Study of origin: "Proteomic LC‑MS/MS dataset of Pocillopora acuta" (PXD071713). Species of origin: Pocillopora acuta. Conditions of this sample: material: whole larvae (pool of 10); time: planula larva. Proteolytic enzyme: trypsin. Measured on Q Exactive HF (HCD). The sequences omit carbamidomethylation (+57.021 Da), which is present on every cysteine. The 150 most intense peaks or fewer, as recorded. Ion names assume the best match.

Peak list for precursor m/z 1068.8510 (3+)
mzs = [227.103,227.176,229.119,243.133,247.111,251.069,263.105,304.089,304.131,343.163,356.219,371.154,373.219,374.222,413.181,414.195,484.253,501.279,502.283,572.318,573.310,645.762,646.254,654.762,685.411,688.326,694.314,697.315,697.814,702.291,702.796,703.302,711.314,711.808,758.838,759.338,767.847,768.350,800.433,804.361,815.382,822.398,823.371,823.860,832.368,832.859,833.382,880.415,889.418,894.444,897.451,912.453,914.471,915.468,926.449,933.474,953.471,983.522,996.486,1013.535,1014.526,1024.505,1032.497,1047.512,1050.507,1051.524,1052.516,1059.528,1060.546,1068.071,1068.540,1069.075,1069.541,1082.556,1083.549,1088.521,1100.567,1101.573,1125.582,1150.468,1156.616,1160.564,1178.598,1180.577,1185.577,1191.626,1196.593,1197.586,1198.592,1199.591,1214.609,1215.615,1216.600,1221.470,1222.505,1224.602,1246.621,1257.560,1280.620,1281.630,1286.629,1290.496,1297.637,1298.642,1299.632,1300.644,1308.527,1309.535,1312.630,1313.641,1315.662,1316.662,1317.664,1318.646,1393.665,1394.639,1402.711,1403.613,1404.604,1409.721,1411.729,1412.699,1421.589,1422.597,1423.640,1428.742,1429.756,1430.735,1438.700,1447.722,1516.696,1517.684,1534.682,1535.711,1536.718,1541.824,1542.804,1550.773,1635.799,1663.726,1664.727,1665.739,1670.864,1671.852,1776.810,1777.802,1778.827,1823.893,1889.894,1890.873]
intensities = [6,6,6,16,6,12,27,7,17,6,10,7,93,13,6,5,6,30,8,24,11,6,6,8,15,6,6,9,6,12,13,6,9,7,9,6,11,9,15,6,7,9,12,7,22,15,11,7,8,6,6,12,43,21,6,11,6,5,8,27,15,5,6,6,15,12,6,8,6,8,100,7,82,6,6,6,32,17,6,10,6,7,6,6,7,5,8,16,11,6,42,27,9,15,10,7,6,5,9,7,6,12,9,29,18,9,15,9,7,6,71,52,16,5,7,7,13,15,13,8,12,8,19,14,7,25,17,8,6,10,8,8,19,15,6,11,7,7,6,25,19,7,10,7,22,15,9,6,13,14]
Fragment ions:
  373.219 y3
  1315.662 y12
  1316.662 y12 M+1
  914.471 y8
  1214.609 y11
  1100.567 y10
  501.279 y4
  1298.642 y12-17
  1215.615 y11 M+1
  1013.535 y9
  1663.726 b14
  1428.742 y13
  572.318 y5
  1776.810 b15
  832.368 b14^2+
  915.468 y8 M+1
  1534.682 b13
  1664.727 b14 M+1
  1421.589 b12
  1429.756 y13 M+1
  1101.573 y10 M+1
  243.133 int(LE)
  1317.664 y12 M+2
  1197.586 y11-17
  1777.802 b15 M+1
  685.411 y6
  800.433 y7
  1308.527 b11
  1422.597 b12 M+1
  374.222 y3 M+1
  1889.894 b16
  702.796 b12-17^2+
  702.291 b12-18^2+
  1290.496 b11-18
  823.371 b14-18^2+
  1411.729 y13-17
  767.847 b13^2+
  1198.592 y11-17 M+1
  1541.824 y14
  356.219 int(LLE)
  1670.864 y15
  711.314 b12^2+
  1297.637 y12-18
  758.838 b13-18^2+
  768.350 b13^2+ M+1
  1309.535 b11 M+1
  654.762 b11^2+
  1196.593 y11-18
  502.283 y4 M+1
  1516.696 b13-18
  1665.739 b14 M+2
  823.860 b14-17^2+
  343.163 int(NDL)
  646.254 b11-17^2+
  229.119 int(DL)
  645.762 b11-18^2+
  484.253 y4-17
  703.302 b12-17^2+ M+1
  759.338 b13-18^2+ M+1
  227.176 int(LL)
  1083.549 y10-17
  1199.591 y11-17 M+2
  897.451 y8-17
  1082.556 y10-18
Ranking:
1) FSDEQYH(ox)NEAALLELITNSVNDLAQPTR	55%
2) something unlisted	45%
Neutral mass: 3203.531 Da